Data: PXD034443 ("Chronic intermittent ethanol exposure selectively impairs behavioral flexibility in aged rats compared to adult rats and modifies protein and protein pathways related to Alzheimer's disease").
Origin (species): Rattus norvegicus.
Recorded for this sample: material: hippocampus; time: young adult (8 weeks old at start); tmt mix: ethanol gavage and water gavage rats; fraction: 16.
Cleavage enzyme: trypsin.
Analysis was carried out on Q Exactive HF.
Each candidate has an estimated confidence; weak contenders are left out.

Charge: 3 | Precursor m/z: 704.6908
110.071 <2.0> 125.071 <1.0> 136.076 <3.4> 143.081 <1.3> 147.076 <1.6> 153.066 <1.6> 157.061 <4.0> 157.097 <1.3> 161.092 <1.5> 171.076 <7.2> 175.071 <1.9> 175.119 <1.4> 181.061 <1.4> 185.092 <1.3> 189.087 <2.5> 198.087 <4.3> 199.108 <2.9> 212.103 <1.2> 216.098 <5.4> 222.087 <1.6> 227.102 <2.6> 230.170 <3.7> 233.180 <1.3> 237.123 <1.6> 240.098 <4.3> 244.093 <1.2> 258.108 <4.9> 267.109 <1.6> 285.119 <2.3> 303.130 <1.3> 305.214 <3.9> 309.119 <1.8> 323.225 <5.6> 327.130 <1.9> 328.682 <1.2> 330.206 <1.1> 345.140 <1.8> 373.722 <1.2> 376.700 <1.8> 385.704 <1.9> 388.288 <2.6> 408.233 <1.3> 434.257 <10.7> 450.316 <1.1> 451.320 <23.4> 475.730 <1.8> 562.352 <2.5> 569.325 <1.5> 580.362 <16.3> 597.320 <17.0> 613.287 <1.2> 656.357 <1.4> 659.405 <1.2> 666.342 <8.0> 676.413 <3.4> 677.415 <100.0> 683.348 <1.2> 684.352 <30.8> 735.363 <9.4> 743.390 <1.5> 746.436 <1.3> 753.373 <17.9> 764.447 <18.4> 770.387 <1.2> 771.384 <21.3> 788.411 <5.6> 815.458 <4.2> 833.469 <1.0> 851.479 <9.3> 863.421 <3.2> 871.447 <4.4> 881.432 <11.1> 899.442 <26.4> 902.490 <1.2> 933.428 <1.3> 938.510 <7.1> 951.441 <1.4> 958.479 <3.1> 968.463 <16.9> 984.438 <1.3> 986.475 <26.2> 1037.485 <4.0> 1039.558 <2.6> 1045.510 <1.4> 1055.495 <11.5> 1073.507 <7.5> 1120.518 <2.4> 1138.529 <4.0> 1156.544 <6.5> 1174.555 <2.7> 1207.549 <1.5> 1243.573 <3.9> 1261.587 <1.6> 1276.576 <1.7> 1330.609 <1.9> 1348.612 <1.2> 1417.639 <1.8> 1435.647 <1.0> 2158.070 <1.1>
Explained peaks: 451.320 y1, 580.362 y2, 677.415 y3, 764.447 y4, 851.479 y5, 938.510 y6, 1039.558 y7, 434.257 b1, 597.320 b2, 684.352 b3, 771.384 b4, 899.442 b5, 986.475 b6, 1073.507 b7, 1174.555 b8, 1261.587 b9, 1348.612 b10, 1435.647 b11, 562.352 y2-H2O, 659.405 y3-H2O, 330.206 y3-H2O^2, 746.436 y4-H2O, 373.722 y4-H2O^2, 833.469 y5-H2O, 666.342 b3-H2O, 753.373 b4-H2O, 881.432 b5-H2O, 968.463 b6-H2O, 1055.495 b7-H2O, 1156.544 b8-H2O, 1243.573 b9-H2O, 1330.609 b10-H2O, 1417.639 b11-H2O, 569.325 a2, 656.357 a3, 743.390 a4, 871.447 a5, 958.479 a6, 1045.510 a7, 147.076 SS-CO internal, 157.061 SS-H2O internal, 157.097 SP-CO internal, 161.092 ST-CO internal, 171.076 ST-H2O internal, 175.071 SS internal, 185.092 SP internal, 189.087 ST internal, 198.087 SQ-H2O internal, 199.108 PE-CO internal, 216.098 SQ internal, 227.102 PE internal, 285.119 SSQ-H2O internal, 303.130 SSQ internal, 136.076 Y immonium, 305.214 tag ion
Plausible peptides:
1. [TMTpro]-EYSSQSSTSSSPEK[TMTpro] [0.99]
Mods: a TMTpro tag on the N-terminus and a TMTpro tag on K14 | Calculated monoisotopic mass: 2111.0516 Da | Error: -0.5 ppm | Share of listed intensity explained: 82% | Cleavages seen: 13 of 13 | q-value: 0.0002 | From protein: Ankyrin 3 (Ank3, A0ABK0M8U1) | Protein positions: 2574-2587 | Precursor neutral mass: 2111.051 Da | Order not fixed by the main ion series: none